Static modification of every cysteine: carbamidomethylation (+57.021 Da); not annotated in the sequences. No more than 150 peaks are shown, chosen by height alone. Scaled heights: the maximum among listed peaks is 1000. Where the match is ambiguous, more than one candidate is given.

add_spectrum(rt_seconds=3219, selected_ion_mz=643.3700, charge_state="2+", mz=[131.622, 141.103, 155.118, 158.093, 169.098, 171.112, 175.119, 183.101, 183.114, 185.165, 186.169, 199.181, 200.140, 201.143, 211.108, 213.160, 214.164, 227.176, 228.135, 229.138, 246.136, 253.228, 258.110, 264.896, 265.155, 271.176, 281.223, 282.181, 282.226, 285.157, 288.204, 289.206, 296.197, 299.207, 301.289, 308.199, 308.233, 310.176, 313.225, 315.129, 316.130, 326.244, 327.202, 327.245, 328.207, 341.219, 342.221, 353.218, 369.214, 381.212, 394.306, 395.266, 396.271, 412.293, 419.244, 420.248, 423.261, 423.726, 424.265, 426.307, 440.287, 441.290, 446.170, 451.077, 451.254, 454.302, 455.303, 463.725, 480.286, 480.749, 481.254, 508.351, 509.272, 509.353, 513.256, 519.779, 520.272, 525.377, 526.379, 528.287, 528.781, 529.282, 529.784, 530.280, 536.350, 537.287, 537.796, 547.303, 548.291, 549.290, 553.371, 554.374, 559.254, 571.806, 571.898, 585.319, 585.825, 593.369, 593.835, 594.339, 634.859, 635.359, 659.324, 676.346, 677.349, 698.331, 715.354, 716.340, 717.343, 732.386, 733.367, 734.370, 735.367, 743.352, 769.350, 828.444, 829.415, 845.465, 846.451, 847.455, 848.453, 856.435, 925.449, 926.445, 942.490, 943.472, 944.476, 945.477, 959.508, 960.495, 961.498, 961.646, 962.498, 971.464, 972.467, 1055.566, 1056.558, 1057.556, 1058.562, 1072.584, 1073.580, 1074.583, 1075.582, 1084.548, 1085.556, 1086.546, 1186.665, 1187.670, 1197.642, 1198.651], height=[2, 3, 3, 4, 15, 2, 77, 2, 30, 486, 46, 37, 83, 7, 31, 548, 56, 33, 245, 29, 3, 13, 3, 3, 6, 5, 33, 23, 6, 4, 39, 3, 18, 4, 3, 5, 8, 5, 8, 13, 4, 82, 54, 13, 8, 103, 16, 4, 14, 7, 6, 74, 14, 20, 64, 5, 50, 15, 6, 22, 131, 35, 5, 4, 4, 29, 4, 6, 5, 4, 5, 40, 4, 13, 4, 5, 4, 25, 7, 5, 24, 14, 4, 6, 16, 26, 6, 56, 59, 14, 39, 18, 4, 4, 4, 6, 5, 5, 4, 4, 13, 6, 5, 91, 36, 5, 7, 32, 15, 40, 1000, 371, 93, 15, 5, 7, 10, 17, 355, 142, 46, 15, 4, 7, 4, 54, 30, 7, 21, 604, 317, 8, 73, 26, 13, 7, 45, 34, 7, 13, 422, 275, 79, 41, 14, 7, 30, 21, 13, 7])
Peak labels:
y1 +R	175.119
y2 +L	288.204
y3 +M	419.244
y4 +Q	547.303
y5 +Q[Deamidated]	676.346
y6 +G	733.367
y7 +I	846.451
y7²⁺	423.726
y8 +N	960.495
y8²⁺	480.749
y9 +L	1073.580
y9²⁺	537.287
y10 +L	1186.665
y10²⁺	593.835
b2 +VL	213.160
b3 +L	326.244
b4 +N	440.287
b5 +I	553.371
y1-NH3	158.093
y2-NH3	271.176
y5-NH3	659.324
y6-NH3	716.340
y8-NH3	943.472
y9-NH3	1056.558
y9-NH3²⁺	528.781
y10-NH3²⁺	585.319
b3-H2O	308.233
b4-NH3	423.261
b5-NH3	536.350
b6-NH3	593.369
a2	185.165
a4	412.293
a5	525.377
precursor-NH3²⁺	634.859
int IG	171.112
int LL-CO	199.181
int LN-CO	200.140
int LL	227.176
int LN	228.135
int Q[Deamidated]Q	258.110
int NIG	285.157
int GQ[Deamidated]Q	315.129
int LLN	341.219
int GQ[Deamidated]QM	446.170
int LLNI	454.302
a2+i	186.169
int LN-CO+i	201.143
b2+i	214.164
int LN+i	229.138
y2+i	289.206
int GQ[Deamidated]Q+i	316.130
b3+i	327.245
int LLN+i	342.221
y3+i	420.248
b4-NH3+i	424.265
b4+i	441.290
int LLNI+i	455.303
a5+i	526.379
y9-NH3²⁺+i	529.282
y9-NH3²⁺+2i	529.784
b5+i	554.374
y10-NH3²⁺+i	585.825
y10²⁺+i	594.339
precursor-NH3²⁺+i	635.359
y5+i	677.349
y6-NH3+i	717.343
y6+i	734.370
y6+2i	735.367
y7+i	847.455
y7+2i	848.453
y8-NH3+i	944.476
y8-NH3+2i	945.477
y8+i	961.498
y8+2i	962.498
y9-NH3+i	1057.556
y9-NH3+2i	1058.562
y9+i	1074.583
y9+2i	1075.582
y10+i	1187.670
Interpretation: VLLNIGQ[Deamidated]QMLR
ID confidence: 60%
Not ruled out: VLLNIGQQ[Deamidated]MLR, 40%
Positional isomers that this scan does not fully resolve.
Source protein: High affinity cationic amino acid transporter 1 (SLC7A1, P30825)
Protein positions: 5-15
Organism: Homo sapiens
Precursor neutral mass: 1284.725 Da

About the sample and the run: organism=Homo sapiens. For digestion, trypsin was used. Fragmented using HCD.